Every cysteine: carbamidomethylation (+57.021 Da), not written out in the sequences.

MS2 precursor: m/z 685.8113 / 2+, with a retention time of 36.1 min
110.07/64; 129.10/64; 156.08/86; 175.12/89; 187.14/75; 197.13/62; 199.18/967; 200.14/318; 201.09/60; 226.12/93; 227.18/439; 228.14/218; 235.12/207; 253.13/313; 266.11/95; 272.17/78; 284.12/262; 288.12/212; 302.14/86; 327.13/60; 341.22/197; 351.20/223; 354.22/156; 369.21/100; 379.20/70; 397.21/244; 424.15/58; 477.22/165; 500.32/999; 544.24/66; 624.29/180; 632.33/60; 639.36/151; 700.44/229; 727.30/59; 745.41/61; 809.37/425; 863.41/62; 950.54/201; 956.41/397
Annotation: 156.08 y1, 253.13 y2, 477.22 y4, 624.29 y5, 809.37 y7, 956.41 y8, 201.09 b2, 302.14 b3, 235.12 y2-18, 284.12 b3-18, 397.21 b4-18, 544.24 b5-18, 110.07 imm. H
Leading candidate: EATIM(ox)GQFSHPH - almost certain, 99%
Chemical formula: C59H87N17O19S
Share of listed intensity explained: 32%
Cleavages seen: 8 of 11
Species: Homo sapiens
Stretches of unproven order: E1-A2, G6-Q7, S9-H10

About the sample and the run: Origin (species): Homo sapiens. Fragmentation method: HCD.